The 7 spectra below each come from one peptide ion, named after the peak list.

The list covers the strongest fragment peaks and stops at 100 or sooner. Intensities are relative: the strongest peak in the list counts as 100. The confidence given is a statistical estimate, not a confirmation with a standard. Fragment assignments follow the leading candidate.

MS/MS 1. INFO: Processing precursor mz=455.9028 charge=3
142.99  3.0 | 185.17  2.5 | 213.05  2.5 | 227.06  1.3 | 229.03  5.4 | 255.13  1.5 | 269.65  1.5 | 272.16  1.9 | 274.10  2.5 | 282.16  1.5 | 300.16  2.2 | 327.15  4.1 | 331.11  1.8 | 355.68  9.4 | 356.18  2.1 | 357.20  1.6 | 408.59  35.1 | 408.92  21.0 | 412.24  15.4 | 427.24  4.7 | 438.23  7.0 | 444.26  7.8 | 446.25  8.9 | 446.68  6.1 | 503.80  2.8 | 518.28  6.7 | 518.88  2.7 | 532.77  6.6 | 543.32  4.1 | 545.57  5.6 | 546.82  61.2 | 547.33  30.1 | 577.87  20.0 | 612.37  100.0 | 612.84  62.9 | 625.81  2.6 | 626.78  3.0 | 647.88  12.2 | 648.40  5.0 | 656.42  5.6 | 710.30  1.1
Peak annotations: y2+ +PR at 272.16, y5++ +DEH at 327.15, y6+ +G at 710.30, y6++ at 355.68, y7++ +L at 412.24, y9++ +LV at 518.28, y10++ +G at 546.82, y11++ +M at 612.37, y11+++ at 408.59, y12++ +A at 647.88, b2+ +AA at 142.99, b3+ +M at 274.10, b5+ +GL at 444.26, b6+ +V at 543.32, b7+ +L at 656.42
First choice: AAMGLVLGDEHPR 0.99
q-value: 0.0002
Protein's organism: Acidithiobacillus caldus

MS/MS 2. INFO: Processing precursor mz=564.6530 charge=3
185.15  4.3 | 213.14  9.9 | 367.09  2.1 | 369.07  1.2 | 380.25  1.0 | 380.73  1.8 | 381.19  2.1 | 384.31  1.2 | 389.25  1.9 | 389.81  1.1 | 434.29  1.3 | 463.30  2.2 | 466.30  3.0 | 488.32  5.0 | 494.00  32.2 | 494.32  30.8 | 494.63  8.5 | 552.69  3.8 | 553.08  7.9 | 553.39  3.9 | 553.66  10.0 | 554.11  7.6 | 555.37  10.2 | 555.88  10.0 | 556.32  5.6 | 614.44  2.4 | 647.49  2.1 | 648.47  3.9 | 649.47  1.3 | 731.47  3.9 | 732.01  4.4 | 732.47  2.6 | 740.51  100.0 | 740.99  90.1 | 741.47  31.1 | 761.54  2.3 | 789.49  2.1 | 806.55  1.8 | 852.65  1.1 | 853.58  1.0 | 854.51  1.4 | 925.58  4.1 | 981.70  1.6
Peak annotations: y3+ +YQR at 466.30, y13++ at 740.51, y13+++ at 494.00, b2+ +IV at 213.14, b5+ +PSR at 553.66, y13-H2O++ at 731.47, a2+ at 185.15
First choice: IVPSRITGTSTLYQR 0.99
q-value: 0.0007
Protein's organism: Acidithiobacillus caldus

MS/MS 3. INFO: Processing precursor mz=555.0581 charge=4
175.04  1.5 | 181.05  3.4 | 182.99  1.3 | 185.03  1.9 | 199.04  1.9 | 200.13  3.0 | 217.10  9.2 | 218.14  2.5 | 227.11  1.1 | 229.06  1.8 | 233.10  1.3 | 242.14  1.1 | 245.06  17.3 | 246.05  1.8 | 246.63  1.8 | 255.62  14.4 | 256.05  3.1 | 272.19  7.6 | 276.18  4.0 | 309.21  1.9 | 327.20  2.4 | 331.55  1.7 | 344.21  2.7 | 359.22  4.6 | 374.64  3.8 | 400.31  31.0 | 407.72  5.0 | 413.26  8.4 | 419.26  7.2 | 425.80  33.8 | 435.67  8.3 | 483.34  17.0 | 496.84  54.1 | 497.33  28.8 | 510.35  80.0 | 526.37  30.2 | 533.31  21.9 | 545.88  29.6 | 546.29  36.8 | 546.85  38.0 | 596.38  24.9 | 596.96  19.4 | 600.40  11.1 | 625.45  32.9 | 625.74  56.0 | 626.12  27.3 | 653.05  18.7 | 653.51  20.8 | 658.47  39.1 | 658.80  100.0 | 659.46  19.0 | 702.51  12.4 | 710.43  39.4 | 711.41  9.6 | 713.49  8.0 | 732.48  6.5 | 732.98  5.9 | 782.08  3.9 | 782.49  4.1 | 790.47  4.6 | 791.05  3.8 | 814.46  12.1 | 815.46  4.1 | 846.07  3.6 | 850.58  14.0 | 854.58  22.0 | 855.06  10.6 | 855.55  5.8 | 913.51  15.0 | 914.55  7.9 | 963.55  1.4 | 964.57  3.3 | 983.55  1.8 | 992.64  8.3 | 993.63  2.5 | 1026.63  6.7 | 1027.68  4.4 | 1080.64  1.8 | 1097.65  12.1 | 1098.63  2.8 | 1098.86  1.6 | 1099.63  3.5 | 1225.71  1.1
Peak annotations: y2+ +TR at 276.18, y3+ +H at 413.26, y4+ +P at 510.35, y4++ at 255.62, y9+ at 992.64, y9++ at 496.84, y11++ +AK at 596.38, y13++ +VL at 702.51, y17+++ at 625.74, y18+++ +V at 658.80, b2+ +DE at 245.06, b3+ +V at 344.21, b7+ at 814.46, b7++ at 407.72, b8+ +V at 913.51, b9+ +L at 1026.63, b10+ +A at 1097.65, b11+ +K at 1225.71, b15++ at 790.47, b16++ +K at 854.58, a2+ at 217.10, y12+++ or b12-H2O+++ at 435.67, y12++ or b12-H2O++ at 653.05, b7+ 13C at 815.46, b8+ 13C at 914.55, y9+ 13C at 993.63, b9+ 13C at 1027.68, b10+ 13C at 1098.63
First choice: DEVERGQVLAKPGSIKPHTR 0.99
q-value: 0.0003
Protein's organism: Acidithiobacillus caldus

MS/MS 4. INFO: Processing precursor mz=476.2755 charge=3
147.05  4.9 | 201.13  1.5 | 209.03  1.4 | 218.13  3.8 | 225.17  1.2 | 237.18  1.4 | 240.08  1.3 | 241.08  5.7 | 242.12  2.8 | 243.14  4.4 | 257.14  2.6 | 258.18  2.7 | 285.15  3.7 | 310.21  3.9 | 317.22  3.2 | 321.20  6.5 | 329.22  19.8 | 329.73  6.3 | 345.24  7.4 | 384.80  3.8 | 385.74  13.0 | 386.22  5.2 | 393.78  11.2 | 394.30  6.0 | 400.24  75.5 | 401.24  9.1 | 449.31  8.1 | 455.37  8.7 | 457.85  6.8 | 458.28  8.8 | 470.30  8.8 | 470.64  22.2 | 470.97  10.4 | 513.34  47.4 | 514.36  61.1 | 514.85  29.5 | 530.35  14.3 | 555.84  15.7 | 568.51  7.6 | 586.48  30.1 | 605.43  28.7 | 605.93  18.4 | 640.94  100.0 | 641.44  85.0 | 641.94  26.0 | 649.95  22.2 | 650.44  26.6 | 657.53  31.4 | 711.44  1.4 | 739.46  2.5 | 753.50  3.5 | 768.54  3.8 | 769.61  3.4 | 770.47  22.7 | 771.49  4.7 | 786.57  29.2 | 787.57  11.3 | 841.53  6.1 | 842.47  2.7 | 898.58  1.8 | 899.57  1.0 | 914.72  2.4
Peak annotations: y1+ +K at 147.05, y2+ +A at 218.13, y3+ +V at 317.22, y5+ +IR at 586.48, y6+ +A at 657.53, y6++ at 329.22, y7+ +E at 786.57, y7++ at 393.78, y8+ +Q at 914.72, y8++ at 457.85, y9++ +L at 514.36, b2+ +RQ at 285.15, b3+ +D at 400.24, b4+ +L at 513.34, b5+ +Q at 641.44, b5++ at 321.20, b6+ +E at 770.47, b6++ at 385.74, b7+ +A at 841.53, b9++ +IR at 555.84, b10++ +V at 605.43, b11++ +A at 640.94, y4-H2O+ at 455.37, y5-H2O+ at 568.51, y7-H2O+ at 768.54, y7-H2O++ at 384.80, p-H2O+++ at 470.64, b3+ 13C at 401.24, b6+ 13C at 771.49, y7+ 13C at 787.57, b7+ 13C at 842.47
First choice: RQDLQEAIRVAK 0.99
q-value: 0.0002
Protein's organism: Acidithiobacillus caldus

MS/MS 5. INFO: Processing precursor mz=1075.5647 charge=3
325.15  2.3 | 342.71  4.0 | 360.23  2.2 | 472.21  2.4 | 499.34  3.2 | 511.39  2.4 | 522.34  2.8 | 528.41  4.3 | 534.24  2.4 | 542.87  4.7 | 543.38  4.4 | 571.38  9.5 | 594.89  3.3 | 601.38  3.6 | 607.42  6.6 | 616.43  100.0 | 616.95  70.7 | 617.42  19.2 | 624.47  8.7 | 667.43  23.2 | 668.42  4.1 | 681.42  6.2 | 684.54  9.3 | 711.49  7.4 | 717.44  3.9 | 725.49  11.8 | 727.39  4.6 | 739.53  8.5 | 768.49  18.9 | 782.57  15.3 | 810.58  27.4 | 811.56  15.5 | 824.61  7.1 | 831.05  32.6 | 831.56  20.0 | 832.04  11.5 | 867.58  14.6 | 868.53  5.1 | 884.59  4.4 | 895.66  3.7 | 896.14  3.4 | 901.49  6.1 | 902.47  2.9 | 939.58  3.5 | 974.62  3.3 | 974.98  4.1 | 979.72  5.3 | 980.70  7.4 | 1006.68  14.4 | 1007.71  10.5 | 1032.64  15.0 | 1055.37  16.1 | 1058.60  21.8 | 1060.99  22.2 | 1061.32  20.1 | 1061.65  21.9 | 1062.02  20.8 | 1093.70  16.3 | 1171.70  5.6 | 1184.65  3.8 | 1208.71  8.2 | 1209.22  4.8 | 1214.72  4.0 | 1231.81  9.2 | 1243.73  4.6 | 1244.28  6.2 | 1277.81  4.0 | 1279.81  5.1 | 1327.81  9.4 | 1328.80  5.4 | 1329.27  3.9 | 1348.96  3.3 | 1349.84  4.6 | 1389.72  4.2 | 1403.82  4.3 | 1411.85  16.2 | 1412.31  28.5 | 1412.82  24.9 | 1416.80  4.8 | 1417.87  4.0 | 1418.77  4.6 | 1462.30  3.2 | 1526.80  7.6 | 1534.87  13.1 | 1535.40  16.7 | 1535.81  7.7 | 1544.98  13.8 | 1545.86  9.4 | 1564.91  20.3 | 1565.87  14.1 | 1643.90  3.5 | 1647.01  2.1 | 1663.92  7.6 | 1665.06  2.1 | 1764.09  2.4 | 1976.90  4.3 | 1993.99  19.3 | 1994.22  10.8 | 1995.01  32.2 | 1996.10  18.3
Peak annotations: y3+ +QGR at 360.23, y6+ +PAR at 684.54, y8+ +VT at 884.59, y10++ +SI at 542.87, y11+ +F at 1231.81, y11++ at 616.43, y13++ +SD at 717.44, y16++ +VGA at 831.05, y17++ +E at 895.66, y25++ at 1243.73, y27++ +PA at 1327.81, y29++ +PA at 1411.85, y31++ +FV at 1534.87, b5+ at 571.38, b7+ +PA at 739.53, b8+ +A at 810.58, b10+ +PV at 1006.68, b11+ +S at 1093.70, b13+ +PS at 1277.81, b14+ +A at 1348.96, b16+ +SE at 1564.91, b17+ +V at 1663.92, b21+ at 1993.99, y6-NH3+ at 667.43, y7-NH3+ at 768.49, y8-NH3+ at 867.58, y9-H2O+ at 979.72, y9-NH3+ at 980.70, y11-NH3+ at 1214.72, y13-NH3+ at 1416.80, y15-NH3+ at 1544.98, y16-NH3+ at 1643.90, b15-NH3+ at 1418.77, a8+ at 782.57, b8+ 13C at 811.56, y8-NH3+ 13C at 868.53, b10+ 13C at 1007.71, y15-NH3+ 13C at 1545.86, b16+ 13C at 1565.87, b17+ 13C at 1665.06
First choice: RFVPAPAAPVSPSASEVGASDFSIVTPARQGR 0.99
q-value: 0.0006
Protein's organism: Acidithiobacillus caldus

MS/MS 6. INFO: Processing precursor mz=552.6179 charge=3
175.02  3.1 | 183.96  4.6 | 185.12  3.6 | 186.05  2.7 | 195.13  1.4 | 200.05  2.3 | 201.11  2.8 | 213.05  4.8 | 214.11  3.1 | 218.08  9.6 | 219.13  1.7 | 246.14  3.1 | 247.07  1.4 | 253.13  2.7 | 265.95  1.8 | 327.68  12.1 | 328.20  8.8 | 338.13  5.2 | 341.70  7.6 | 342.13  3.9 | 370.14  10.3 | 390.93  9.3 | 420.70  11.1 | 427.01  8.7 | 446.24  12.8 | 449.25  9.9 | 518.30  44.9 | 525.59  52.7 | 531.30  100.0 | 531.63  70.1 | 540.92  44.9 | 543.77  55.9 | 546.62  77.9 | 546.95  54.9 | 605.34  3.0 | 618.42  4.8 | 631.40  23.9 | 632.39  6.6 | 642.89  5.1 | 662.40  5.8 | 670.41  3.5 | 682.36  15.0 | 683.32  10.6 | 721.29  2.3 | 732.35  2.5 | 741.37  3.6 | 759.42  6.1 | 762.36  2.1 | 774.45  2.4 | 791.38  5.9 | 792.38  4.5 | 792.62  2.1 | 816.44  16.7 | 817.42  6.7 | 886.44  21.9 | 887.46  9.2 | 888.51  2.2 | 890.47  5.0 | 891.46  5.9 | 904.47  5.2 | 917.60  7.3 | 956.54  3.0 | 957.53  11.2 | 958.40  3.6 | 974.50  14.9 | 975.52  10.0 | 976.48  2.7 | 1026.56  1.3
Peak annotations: y2+ +AR at 246.14, y5+ +GNT at 518.30, y6+ +L at 631.40, y7+ +Q at 759.42, y8+ +G at 816.44, y9+ +T at 917.60, y10+ +G at 974.50, b5+ at 682.36, b5++ at 341.70, b6++ +G at 370.14, b7++ +T at 420.70, b8++ +G at 449.25, y10-H2O+ at 956.54, y10-NH3+ at 957.53, b2-NH3+ at 253.13, p-H2O+++ at 546.62, y6+ 13C at 632.39, y8+ 13C at 817.42, y10-NH3+ 13C at 958.40, y10+ 13C at 975.52
First choice: LRM[Oxidation]QHGTGQLGNTAR 0.98
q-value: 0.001
Protein's organism: Acidithiobacillus caldus

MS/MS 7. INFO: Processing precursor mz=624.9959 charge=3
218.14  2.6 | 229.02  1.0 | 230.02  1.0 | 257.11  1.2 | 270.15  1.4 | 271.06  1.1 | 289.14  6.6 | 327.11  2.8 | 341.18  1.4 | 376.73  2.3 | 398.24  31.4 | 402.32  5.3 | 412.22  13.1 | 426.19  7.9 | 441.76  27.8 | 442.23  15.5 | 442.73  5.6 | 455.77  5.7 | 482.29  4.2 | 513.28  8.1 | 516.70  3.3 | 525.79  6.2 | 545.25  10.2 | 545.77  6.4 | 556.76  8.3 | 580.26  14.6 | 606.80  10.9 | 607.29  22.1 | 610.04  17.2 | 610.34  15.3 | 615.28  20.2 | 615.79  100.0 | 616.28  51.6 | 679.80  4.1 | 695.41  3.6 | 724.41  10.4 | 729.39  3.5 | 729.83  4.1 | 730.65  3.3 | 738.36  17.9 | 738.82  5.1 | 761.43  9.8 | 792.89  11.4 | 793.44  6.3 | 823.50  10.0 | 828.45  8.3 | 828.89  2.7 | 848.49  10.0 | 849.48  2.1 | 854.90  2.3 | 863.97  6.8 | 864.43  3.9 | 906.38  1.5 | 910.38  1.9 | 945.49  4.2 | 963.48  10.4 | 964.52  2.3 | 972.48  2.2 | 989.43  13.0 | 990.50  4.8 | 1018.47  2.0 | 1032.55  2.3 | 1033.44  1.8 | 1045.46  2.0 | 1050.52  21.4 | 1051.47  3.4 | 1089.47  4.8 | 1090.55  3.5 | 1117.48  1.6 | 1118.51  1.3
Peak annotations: y2+ +AK at 218.14, y3+ +A at 289.14, y4+ +L at 402.32, y7+ +MDL at 761.43, y8+ +S at 848.49, y9+ +D at 963.48, y9++ at 482.29, y10+ +S at 1050.52, y10++ at 525.79, y14++ at 738.36, b4+ at 398.24, b6+ +PD at 610.34, b7+ +N at 724.41, b8+ +V at 823.50, b8++ at 412.22, b9++ +S at 455.77, b10++ +D at 513.28, b11++ +S at 556.76, b13++ +MD at 679.80, b15++ +LL at 792.89, b16++ +A at 828.45, y9-H2O+ at 945.49, y10-H2O+ at 1032.55, y14-H2O++ at 729.39, b17-H2O++ at 854.90, y8+ 13C at 849.48, y9+ 13C at 964.52, y10-H2O+ 13C at 1033.44, y10+ 13C at 1051.47
First choice: KVGIPDNVSDSMDLLAAK 0.99
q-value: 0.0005

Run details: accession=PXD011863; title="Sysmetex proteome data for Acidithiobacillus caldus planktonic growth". The sample was sourced from Acidithiobacillus caldus. Cells pelleted, proteins acetone-precipitated, urea/thiourea dissolved, reduced, alkylated, digested with LysC and trypsin, STAGE-tip cleanup; nanoUPLC HSS T3 C18, 180 min gradient, LTQ Orbitrap Elite positive mode, CID ion-trap MS/MS. Proteolytic enzyme: trypsin. The instrument in this experiment was LTQ Orbitrap Elite. Expect fragment mass errors of up to 0.5 m/z.